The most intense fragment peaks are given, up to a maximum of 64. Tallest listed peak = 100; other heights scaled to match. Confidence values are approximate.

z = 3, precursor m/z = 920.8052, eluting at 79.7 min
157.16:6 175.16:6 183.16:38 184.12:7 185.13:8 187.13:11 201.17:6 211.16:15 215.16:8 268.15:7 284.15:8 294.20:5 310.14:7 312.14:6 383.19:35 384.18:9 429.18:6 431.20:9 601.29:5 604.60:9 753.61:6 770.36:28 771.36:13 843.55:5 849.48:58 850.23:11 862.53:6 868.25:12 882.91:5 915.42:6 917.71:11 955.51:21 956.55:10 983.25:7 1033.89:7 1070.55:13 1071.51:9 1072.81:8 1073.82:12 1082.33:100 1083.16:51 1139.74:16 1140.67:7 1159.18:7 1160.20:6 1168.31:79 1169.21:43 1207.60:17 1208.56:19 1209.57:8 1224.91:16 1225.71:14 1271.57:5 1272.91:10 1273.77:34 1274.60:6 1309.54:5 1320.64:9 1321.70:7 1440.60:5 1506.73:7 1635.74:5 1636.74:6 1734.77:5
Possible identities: no confident match
Neutral mass: 2759.394 Da

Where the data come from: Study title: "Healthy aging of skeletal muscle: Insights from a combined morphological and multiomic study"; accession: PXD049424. Sample origin: Homo sapiens. Sample details: material: skeletal muscle biopsy; clinical group: healthy (no neuromuscular disorder); extract: whole tissue protein lysate, tryptic digest. Proteolytic enzyme: trypsin. For these measurements the instrument was Orbitrap Fusion Lumos and fragmentation was done by HCD. Low-resolution MS/MS; allow 0.5 m/z on fragment masses.